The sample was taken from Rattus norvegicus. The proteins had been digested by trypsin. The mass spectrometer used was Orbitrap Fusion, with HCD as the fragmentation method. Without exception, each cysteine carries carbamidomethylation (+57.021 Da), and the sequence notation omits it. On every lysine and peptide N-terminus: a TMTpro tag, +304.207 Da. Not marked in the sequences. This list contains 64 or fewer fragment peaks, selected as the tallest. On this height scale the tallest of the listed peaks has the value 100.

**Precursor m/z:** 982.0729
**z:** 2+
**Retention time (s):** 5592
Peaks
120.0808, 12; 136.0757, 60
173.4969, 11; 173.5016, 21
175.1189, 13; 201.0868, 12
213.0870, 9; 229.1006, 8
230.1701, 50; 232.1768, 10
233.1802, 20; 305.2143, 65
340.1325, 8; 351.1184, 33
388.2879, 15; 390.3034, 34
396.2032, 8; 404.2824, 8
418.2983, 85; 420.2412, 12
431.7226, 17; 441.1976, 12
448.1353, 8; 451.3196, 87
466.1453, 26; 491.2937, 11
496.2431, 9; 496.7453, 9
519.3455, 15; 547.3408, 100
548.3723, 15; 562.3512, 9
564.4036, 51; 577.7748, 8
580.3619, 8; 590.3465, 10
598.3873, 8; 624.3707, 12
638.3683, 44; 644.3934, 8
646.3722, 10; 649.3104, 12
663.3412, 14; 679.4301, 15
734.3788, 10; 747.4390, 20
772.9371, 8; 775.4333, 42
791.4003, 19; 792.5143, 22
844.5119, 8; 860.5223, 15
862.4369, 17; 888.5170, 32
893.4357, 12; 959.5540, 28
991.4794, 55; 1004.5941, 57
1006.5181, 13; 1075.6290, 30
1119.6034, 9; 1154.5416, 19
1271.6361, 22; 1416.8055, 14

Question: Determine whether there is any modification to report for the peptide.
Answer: No, none.

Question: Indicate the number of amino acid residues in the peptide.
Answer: Peptide length = 12 residues.

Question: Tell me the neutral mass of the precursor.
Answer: 1962.131 Da, from (m/z − 1.00728) × 2.

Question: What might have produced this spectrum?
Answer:
* LEPMIAPDLDLK: 99%

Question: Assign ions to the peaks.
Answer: 451.3196 [y1]; 564.4036 [y2]; 679.4301 [y3]; 792.5143 [y4]; 1004.5941 [y6]; 1075.6290 [y7]; 1416.8055 [y10]; 418.2983 [b1]; 547.3408 [b2]; 644.3934 [b3]; 775.4333 [b4]; 888.5170 [b5]; 959.5540 [b6]; 390.3034 [a1]; 519.3455 [a2]; 747.4390 [a4]; 860.5223 [a5]; 213.0870 [PD internal]; 229.1006 [PM internal]; 441.1976 [PDLD internal]; 305.2143 [whole tag]

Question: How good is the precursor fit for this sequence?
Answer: A theoretical m/z of 982.0751 puts the error at -2.3 ppm.

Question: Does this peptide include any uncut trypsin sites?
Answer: It has none.